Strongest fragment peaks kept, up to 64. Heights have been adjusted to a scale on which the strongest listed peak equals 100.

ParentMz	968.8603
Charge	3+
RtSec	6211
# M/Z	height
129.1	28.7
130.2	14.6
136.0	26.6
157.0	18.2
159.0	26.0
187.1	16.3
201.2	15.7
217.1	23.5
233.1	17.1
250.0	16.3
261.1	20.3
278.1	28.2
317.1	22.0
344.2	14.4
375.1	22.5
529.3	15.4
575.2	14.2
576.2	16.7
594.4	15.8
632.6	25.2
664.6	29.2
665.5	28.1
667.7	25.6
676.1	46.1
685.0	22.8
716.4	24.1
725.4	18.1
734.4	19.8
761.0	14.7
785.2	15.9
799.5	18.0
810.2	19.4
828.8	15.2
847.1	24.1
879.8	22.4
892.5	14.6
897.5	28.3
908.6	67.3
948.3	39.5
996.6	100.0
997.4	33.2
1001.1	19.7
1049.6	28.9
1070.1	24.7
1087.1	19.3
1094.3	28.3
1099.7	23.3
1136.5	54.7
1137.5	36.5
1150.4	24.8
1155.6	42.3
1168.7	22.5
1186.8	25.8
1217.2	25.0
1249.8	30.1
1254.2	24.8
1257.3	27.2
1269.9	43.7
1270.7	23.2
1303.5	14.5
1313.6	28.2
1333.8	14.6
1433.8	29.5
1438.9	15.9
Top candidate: VGAFVNKPINQVTVTSLDIPFAMFAPK
Assignment confidence: probable
Modifications: none
Formula: C136H214N32O36S
Organism: Mus musculus
Neutral mass: 2903.559 Da
Order not fixed by the main ion series: V1-G2, A3-F4, V5-K7, P8-Q11, V12-T13, D18-I19, P20-F21, A22-K27
Fragment matches:
129.1,a2 or y1-18
157.0,b2
375.1,b4
664.6,y6
676.1,b13-18^2
685.0,b13^2
716.4,b7
734.4,b14^2
785.2,b15^2
828.8,b16^2
908.6,y8
1136.5,y10
1137.5,y10 13C
1168.7,b11
1249.8,y11

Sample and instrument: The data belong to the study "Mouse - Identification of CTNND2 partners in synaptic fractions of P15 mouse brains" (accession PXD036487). The origin of the sample is Mus musculus. The digest was prepared with trypsin. The spectra come from Orbitrap Fusion, and fragmentation was by HCD. Fragment tolerance: 0.5 m/z.